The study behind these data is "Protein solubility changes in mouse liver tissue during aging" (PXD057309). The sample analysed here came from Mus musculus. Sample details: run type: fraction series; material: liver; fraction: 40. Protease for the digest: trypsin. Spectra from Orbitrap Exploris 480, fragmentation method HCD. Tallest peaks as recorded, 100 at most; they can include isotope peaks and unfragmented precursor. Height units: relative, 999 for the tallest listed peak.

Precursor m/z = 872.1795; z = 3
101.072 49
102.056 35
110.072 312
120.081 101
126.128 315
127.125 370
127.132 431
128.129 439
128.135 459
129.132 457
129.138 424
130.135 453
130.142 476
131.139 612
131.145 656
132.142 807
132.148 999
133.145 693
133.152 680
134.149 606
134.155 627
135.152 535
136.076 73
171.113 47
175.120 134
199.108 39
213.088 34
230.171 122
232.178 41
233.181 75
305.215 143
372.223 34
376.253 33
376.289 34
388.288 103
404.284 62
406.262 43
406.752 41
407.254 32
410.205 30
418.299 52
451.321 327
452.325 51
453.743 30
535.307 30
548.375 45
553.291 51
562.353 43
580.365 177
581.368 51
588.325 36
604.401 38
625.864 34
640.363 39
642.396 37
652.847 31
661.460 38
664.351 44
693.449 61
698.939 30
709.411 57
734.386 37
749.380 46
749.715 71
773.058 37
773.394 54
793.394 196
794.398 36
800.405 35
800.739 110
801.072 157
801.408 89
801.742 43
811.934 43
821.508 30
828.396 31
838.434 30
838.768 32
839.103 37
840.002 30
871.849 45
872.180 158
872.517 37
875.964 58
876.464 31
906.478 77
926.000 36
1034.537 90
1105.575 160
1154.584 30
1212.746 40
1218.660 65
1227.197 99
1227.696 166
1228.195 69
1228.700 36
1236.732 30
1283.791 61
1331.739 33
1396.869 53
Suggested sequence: [TMTpro]-TEEELQAILAAK[TMTpro]EEK[TMTpro]
Certainty: 0.99
PTMs: a TMTpro tag on the N-terminus, a TMTpro tag on K12 and a TMTpro tag on K15
Molecular formula: C97[13C]21H199N21[15N]6O37
Bonds covered: 13 of 14
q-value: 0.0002
Species: Mus musculus
Peak annotations: 101.072 imm Q, 102.056 imm E, 126.128 reporter, 127.125 reporter, 127.132 reporter, 128.129 reporter, 128.135 reporter, 129.132 reporter, 129.138 reporter, 130.135 reporter, 130.142 reporter, 131.139 reporter, 131.145 reporter, 132.142 reporter, 132.148 reporter, 133.145 reporter, 133.152 reporter, 134.149 reporter, 134.155 reporter, 135.152 reporter, 305.215 whole tag, 406.262 b1, 451.321 y1, 452.325 y1 isotope, 535.307 b2, 562.353 y2-H2O, 580.365 y2, 581.368 y2 isotope, 642.396 y6++, 664.351 b3, 698.939 y7++, 709.411 y3, 793.394 b4, 794.398 b4 isotope, 872.180 precursor+++, 872.517 precursor+++ isotope, 906.478 b5, 1034.537 b6, 1105.575 b7, 1212.746 y5, 1218.660 b8, 1283.791 y6, 1331.739 b9, 1396.869 y7